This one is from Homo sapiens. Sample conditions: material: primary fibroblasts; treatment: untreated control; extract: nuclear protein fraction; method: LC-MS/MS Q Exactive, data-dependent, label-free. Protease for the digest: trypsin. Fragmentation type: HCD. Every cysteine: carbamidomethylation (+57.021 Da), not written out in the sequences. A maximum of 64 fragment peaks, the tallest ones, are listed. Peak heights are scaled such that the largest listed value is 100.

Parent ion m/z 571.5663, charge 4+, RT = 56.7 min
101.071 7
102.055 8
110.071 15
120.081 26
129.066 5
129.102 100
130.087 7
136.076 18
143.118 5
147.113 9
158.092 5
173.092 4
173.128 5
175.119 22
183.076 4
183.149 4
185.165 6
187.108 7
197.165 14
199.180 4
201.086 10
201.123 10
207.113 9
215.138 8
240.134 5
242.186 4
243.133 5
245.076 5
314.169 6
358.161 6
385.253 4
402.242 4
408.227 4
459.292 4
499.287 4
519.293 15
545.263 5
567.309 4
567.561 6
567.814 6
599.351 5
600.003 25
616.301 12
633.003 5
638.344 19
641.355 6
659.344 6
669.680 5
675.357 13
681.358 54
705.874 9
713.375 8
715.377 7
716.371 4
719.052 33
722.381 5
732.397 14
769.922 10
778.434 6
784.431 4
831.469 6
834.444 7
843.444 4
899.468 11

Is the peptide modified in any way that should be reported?
Nope.

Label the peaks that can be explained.
m/z 175.119: y1
m/z 402.242: y3
m/z 659.344: y5
m/z 408.227: y6++
m/z 778.434: y12++
m/z 519.293: y12+++
m/z 600.003: y14+++
m/z 638.344: y15+++
m/z 681.358: y16+++
m/z 719.052: y17+++
m/z 242.186: b2
m/z 158.092: y1-NH3
m/z 641.355: y10-NH3++
m/z 705.874: y11-NH3++
m/z 769.922: y12-NH3++
m/z 834.444: y13-NH3++
m/z 567.309: parent-NH3++++
m/z 358.161: int. IED
m/z 101.071: Imm-Q
m/z 102.055: Imm-E
m/z 567.561: parent-NH3++++ M+1
m/z 567.814: parent-NH3++++ M+2

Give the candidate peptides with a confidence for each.
KIEDLEKEVVRERQENLR
Match probability: 0.99